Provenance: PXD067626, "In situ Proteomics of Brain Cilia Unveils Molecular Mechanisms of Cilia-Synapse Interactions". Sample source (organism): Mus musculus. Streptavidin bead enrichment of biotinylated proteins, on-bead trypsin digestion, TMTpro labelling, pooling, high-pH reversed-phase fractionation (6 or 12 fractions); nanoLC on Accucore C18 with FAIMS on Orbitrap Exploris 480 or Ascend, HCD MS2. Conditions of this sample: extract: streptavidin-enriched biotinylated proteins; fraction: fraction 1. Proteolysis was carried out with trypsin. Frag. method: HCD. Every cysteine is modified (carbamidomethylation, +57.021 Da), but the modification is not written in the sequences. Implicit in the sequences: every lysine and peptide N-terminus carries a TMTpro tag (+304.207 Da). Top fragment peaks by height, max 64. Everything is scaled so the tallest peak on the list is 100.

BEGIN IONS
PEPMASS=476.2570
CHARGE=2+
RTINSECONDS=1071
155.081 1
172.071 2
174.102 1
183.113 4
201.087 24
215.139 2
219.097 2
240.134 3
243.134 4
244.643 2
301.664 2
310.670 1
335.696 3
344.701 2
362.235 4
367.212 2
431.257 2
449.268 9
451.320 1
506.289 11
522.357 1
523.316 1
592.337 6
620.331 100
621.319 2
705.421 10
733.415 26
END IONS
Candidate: GSGNLEA
Match probability: 0.98
Not ruled out: none found
Mass error: +0.1 ppm
Explained intensity: 88%
Bonds covered: 5 of 6
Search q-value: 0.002
From protein: T-complex protein 1 subunit beta (Cct2, P80314)
Protein's organism: Mus musculus
Specificity: one end was not made by the enzyme
Stretches of unproven order: E6-A7
Peak assignments: y2+ (219.10), b1+ (362.24), b2+ (449.27), b3+ (506.29), b4+ (620.33), b5+ (733.42), y2-H2O+ (201.09), b2-H2O+ (431.26), a4+ (592.34), a5+ (705.42), internal GN (172.07), internal LE-CO (215.14), internal LE (243.13)